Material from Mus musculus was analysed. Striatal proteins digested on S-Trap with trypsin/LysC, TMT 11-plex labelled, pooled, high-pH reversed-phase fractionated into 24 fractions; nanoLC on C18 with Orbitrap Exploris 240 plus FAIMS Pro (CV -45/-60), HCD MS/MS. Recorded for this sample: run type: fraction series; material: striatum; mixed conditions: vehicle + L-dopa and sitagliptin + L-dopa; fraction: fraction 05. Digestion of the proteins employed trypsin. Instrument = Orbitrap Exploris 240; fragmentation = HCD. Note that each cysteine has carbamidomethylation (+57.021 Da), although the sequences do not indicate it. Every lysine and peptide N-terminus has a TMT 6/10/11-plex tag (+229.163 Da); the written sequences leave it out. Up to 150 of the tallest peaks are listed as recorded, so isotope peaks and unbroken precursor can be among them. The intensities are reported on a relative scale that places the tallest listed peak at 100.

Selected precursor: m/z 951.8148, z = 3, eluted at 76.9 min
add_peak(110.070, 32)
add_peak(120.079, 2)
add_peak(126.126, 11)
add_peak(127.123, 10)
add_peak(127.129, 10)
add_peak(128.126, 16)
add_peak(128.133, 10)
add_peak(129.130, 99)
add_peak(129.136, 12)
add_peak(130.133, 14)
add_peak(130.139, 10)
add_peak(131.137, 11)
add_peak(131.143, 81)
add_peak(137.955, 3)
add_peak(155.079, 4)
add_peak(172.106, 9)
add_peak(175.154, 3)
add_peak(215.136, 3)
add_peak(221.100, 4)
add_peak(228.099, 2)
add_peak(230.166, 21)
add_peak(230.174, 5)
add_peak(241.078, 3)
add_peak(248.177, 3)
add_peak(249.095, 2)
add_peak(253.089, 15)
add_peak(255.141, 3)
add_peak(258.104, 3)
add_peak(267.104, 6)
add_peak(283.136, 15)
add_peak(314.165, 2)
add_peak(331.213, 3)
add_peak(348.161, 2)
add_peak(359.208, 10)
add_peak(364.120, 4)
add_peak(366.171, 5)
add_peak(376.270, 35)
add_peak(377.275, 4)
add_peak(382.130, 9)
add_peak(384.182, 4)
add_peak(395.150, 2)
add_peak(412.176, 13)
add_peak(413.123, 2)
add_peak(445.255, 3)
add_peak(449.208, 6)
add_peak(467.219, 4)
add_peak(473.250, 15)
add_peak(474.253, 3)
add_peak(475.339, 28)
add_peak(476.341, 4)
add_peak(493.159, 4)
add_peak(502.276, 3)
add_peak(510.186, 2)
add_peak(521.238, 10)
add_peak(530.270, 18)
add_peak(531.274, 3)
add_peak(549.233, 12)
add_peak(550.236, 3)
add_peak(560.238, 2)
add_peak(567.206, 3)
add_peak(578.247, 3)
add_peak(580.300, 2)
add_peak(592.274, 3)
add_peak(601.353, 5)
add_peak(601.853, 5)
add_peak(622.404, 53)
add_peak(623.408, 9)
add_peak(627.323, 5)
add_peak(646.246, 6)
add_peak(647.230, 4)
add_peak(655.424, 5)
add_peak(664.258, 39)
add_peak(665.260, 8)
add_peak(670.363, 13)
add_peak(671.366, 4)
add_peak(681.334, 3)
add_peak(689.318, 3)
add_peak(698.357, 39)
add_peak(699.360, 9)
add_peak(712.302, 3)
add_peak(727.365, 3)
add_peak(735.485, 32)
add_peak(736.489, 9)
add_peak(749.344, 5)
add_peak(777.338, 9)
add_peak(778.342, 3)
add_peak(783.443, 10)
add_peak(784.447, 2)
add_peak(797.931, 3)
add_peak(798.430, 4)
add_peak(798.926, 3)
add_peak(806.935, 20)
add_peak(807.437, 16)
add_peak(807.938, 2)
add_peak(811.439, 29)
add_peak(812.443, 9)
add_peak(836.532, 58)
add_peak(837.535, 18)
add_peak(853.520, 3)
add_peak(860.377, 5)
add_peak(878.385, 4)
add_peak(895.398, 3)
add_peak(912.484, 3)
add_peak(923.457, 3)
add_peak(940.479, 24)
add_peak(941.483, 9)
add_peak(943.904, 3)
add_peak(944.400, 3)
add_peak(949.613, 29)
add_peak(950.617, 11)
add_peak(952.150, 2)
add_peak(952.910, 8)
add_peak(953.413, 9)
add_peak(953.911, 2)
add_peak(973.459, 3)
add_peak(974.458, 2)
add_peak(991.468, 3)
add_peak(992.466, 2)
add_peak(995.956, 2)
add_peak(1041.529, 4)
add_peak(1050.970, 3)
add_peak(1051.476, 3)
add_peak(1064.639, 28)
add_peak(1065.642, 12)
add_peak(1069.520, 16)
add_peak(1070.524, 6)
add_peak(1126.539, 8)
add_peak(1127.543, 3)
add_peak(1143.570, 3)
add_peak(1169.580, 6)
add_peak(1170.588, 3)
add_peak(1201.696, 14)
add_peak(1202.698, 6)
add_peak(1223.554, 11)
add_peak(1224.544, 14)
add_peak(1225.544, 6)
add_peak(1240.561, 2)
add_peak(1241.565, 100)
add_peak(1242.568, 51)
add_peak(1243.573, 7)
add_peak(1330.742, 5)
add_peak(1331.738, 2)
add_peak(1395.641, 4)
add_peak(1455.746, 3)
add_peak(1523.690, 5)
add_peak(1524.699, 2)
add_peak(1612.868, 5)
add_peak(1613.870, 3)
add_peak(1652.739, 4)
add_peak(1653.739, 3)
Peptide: ENGPALEEGDPGQEHDITLFVK - 99%
Modifications: only the fixed ones
Cleavages seen: 20 of 21
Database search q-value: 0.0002
Fragment annotation: [(1241.565, "b10"), (129.130, "tag reporter"), (131.143, "tag reporter"), (836.532, "y5"), (622.404, "y3"), (1242.568, "b10 13C"), (698.357, "b5"), (664.258, "internal PGQEHD"), (376.270, "y1"), (110.070, "imm. H"), (735.485, "y4"), (811.439, "b6"), (949.613, "y6"), (1064.639, "y7"), (475.339, "y2"), (940.479, "b7"), (230.166, "whole tag"), (806.935, "y12^2+"), (837.535, "y5 13C"), (530.270, "b3"), (807.437, "y12^2+ 13C"), (1069.520, "b8"), (128.126, "tag reporter"), (283.136, "internal PGQ"), (253.089, "internal HD"), (473.250, "b2"), (1201.696, "y8"), (130.133, "tag reporter"), (1224.544, "b10-NH3"), (412.176, "internal PGQE"), (670.363, "a5"), (129.136, "tag reporter"), (1065.642, "y7 13C"), (549.233, "internal PGQEH"), (131.137, "tag reporter"), (126.126, "tag reporter"), (1223.554, "b10-H2O"), (950.617, "y6 13C"), (359.208, "b1"), (127.129, "tag reporter"), (783.443, "a6"), (127.123, "tag reporter"), (128.133, "tag reporter"), (130.139, "tag reporter"), (812.443, "b6 13C"), (623.408, "y3 13C"), (382.130, "internal EHD"), (736.489, "y4 13C"), (699.360, "b5 13C"), (941.483, "b7 13C"), (1126.539, "b9"), (665.260, "internal PGQEHD 13C"), (1243.573, "b10 13C2"), (1070.524, "b8 13C"), (1225.544, "b10-NH3 13C"), (1202.698, "y8 13C"), (267.104, "internal EH"), (601.353, "y8^2+"), (366.171, "internal HDI"), (1523.690, "b13"), (1612.868, "y12"), (627.323, "b4"), (601.853, "y8^2+ 13C"), (1330.742, "y9"), (364.120, "internal EHD-H2O"), (798.430, "y12-NH3^2+"), (476.341, "y2 13C"), (155.079, "internal GP"), (671.366, "a5 13C"), (1395.641, "b12"), (1652.739, "b14"), (467.219, "internal HDIT"), (1041.529, "a8"), (377.275, "y1 13C"), (331.213, "a1"), (1051.476, "b18-H2O^2+ 13C"), (502.276, "a3"), (681.334, "b5-NH3"), (798.926, "y12-NH3^2+ 13C"), (912.484, "a7"), (258.104, "internal QE"), (1050.970, "b18-H2O^2+"), (1127.543, "b9 13C"), (923.457, "b7-NH3"), (1613.870, "y12 13C"), (550.236, "internal PGQEH 13C"), (1653.739, "b14 13C"), (215.136, "internal IT"), (895.398, "b15^2+"), (531.274, "b3 13C"), (797.931, "y12-H2O^2+"), (943.904, "b16-H2O^2+"), (445.255, "a2"), (944.400, "b16-H2O^2+ 13C"), (474.253, "b2 13C"), (1331.738, "y9 13C"), (807.938, "y12^2+ 13C2"), (314.165, "internal ALE"), (249.095, "internal EH-H2O"), (1524.699, "b13 13C"), (510.186, "internal QEHD"), (784.447, "a6 13C"), (120.079, "imm. F")]